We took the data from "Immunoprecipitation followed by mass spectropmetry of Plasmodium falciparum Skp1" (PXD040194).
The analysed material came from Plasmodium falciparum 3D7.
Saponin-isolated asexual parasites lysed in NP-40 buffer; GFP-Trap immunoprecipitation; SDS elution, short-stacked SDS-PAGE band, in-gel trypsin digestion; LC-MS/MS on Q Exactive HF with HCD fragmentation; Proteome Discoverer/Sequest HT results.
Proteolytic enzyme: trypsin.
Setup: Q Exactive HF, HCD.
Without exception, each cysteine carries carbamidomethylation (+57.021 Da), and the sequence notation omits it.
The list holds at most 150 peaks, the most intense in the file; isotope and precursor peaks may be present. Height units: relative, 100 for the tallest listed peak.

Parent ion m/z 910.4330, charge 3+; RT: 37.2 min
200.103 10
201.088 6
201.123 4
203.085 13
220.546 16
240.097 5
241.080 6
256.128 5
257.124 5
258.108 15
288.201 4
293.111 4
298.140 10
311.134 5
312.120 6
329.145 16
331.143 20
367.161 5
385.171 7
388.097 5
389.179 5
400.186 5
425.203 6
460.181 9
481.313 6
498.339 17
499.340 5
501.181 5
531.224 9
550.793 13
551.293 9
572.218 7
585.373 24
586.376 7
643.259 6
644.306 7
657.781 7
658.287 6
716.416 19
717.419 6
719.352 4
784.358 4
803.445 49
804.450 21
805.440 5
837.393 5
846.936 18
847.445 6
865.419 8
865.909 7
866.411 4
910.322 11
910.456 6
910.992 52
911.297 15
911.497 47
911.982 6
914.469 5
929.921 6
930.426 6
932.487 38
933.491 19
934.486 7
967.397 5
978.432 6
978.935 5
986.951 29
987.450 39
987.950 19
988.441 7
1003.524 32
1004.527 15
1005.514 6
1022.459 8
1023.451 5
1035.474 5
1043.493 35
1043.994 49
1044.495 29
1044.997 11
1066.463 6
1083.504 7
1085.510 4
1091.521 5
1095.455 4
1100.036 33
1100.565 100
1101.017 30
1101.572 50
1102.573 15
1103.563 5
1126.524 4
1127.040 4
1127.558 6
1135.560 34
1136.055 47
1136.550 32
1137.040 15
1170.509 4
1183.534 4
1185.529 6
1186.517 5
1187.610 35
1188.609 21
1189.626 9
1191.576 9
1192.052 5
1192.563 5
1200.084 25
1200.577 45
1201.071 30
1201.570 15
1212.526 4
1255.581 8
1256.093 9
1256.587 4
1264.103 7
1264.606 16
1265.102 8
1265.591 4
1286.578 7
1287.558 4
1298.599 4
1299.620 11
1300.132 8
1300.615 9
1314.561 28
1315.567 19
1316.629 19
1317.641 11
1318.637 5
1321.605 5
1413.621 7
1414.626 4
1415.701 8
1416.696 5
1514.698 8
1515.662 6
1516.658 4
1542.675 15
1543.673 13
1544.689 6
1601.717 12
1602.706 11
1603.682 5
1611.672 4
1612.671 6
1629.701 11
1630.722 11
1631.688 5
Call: MAQEALLNEYEVESPAESMSPILR with a sodium ion in place of a proton (+21.982 Da); the site is not settled
Probability correct: 90%
Other possibilities: none close
Protein: Skeleton-binding protein 1 (PF3D7_0501300, Q8I487)
Protein positions: 174-197
Species: Plasmodium falciparum
Annotated peaks: 200.10 = int. AQ | 201.09 = int. EA | 203.09 = b2 | 240.10 = int. QE-H2O | 256.13 = int. SPA | 258.11 = int. QE | 288.20 = y2 | 293.11 = int. YE | 298.14 = int. PAE | 311.13 = int. AQE-H2O | 329.15 = int. AQE | 331.14 = b3 | 385.17 = int. ESPA | 460.18 = b4 | 481.31 = y4-NH3 | 498.34 = y4 | 499.34 = y4 isotope | 531.22 = b5 | 550.79 = y10^2 | 551.29 = y10^2 isotope | 585.37 = y5 | 586.38 = y5 isotope | 644.31 = b6 | 716.42 = y6 | 717.42 = y6 isotope | 803.45 = y7 | 804.45 = y7 isotope | 914.47 = y8-H2O | 929.92 = y16^2 | 930.43 = y16^2 isotope | 932.49 = y8 | 933.49 = y8 isotope | 934.49 = y8 2nd isotope | 978.43 = y17-NH3^2 | 978.94 = y17-NH3^2 isotope | 986.95 = y17^2 | 987.45 = y17^2 isotope | 987.95 = y17^2 2nd isotope | 1003.52 = y9 | 1004.53 = y9 isotope | 1022.46 = b9 | 1043.49 = y18^2 | 1043.99 = y18^2 isotope | 1044.50 = y18^2 2nd isotope | 1045.00 = y18^2 3rd isotope | 1091.52 = y19-NH3^2 | 1100.04 = y19^2 | 1100.57 = y10 | 1101.57 = y10 isotope | 1102.57 = y10 2nd isotope | 1127.04 = y20-NH3^2 | 1135.56 = y20^2 | 1136.06 = y20^2 isotope | 1136.55 = y20^2 2nd isotope | 1185.53 = b10 | 1187.61 = y11 | 1188.61 = y11 isotope | 1191.58 = y21-NH3^2 | 1200.08 = y21^2 | 1200.58 = y21^2 isotope | 1201.07 = y21^2 2nd isotope | 1201.57 = y21^2 3rd isotope | 1255.58 = y22-NH3^2 | 1256.09 = y22-NH3^2 isotope | 1256.59 = y22-NH3^2 2nd isotope | 1264.10 = y22^2 | 1264.61 = y22^2 isotope | 1265.10 = y22^2 2nd isotope | 1286.58 = a11 | 1299.62 = y23^2 | 1300.13 = y23^2 isotope | 1314.56 = b11 | 1315.57 = b11 isotope | 1413.62 = b12 | 1414.63 = b12 isotope | 1542.68 = b13 | 1543.67 = b13 isotope | 1544.69 = b13 2nd isotope | 1601.72 = a14 | 1612.67 = b14-NH3 | 1629.70 = b14